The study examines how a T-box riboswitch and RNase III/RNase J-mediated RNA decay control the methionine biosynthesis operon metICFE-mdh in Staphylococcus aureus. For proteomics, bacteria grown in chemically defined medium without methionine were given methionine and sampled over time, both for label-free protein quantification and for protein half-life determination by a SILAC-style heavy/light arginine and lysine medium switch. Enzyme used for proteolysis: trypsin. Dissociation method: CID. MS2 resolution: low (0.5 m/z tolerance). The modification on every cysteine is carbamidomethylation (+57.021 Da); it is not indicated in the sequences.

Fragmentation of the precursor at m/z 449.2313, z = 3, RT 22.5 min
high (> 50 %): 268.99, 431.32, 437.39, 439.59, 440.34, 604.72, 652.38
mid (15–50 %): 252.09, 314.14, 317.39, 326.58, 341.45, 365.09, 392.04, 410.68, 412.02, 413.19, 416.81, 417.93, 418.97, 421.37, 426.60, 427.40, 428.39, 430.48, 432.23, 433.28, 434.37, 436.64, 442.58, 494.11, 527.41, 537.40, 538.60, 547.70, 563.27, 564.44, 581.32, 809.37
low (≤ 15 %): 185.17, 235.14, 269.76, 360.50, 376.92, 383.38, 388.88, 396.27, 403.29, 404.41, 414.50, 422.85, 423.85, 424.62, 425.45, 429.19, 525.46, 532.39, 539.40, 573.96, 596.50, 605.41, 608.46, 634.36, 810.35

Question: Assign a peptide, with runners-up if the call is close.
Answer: HNIESIDSK(+8)ER(+10)
Confidence in the match: 0.99

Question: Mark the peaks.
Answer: y1 = 185.17, y2 = 314.14, y4 = 537.40, y5 = 652.38, y6++ = 383.38, y7++ = 426.60, y9++ = 547.70, y10++ = 604.72, b2 = 252.09, b7 = 809.37, b2-NH3 = 235.14, b5 or b10++ = 581.32, b7 iso1 = 810.35

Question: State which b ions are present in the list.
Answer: b2 and b7.

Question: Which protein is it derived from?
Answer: Accessory gene regulator protein A (agrA, P0A0I7), residues 208 to 218; it is shared, with other genes numbering 6.

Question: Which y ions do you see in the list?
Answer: y1, y2, y4, y5, y6, y7, y9 and y10.